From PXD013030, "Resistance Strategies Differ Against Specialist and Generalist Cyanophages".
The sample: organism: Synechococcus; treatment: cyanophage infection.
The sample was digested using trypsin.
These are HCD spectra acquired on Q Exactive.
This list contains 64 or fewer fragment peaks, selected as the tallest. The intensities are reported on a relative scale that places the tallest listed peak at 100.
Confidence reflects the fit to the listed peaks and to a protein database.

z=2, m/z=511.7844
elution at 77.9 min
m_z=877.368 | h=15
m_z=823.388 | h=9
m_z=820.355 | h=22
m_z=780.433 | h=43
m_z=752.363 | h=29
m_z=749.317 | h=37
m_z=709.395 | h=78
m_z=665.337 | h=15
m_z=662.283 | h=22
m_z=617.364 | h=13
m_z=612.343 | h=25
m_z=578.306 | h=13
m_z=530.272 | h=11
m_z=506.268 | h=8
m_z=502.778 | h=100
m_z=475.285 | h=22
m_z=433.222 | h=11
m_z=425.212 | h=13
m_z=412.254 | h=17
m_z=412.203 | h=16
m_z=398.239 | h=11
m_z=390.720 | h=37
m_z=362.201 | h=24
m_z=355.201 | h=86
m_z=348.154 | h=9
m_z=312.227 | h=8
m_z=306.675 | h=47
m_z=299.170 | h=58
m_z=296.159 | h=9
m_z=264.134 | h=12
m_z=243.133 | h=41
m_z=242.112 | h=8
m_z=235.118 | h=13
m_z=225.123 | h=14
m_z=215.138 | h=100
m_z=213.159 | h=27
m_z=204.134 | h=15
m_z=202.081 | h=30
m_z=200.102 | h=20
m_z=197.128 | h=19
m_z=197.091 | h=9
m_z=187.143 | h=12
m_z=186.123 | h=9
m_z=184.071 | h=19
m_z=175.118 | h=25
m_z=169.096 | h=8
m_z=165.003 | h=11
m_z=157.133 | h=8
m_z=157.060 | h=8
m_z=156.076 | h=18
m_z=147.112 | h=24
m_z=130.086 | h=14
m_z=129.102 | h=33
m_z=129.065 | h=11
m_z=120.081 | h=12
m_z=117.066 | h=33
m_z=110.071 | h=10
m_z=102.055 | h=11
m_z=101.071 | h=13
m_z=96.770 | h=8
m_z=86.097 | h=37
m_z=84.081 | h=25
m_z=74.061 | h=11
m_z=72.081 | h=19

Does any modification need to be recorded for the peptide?
No, there is none to report.

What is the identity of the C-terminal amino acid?
Lysine [K].

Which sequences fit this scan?
EIAPHLSAGK
ID confidence: high, 99%

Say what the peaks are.
Imm-K-NH3 (84.081); Imm-L/I (86.097); int. AG-CO (101.071); a1 (102.055); Imm-H (110.071); int. AG (129.065); y1-H2O (129.102); y1-NH3 (130.086); y1 (147.112); int. AP (169.096); y2-H2O (186.123); y2 (204.134); a2 (215.138); b2-H2O (225.123); int. PH (235.118); b2 (243.133); b3-H2O (296.159); y6²⁺ (306.675); y7²⁺ (355.201); y4 (362.201); y8²⁺ (390.720); y5 (475.285); prec-H2O²⁺ (502.778); int. PHLSA (506.268); b5-H2O (530.272); y6 (612.343); y7 (709.395); y8 (780.433)

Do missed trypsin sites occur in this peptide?
The peptide contains none.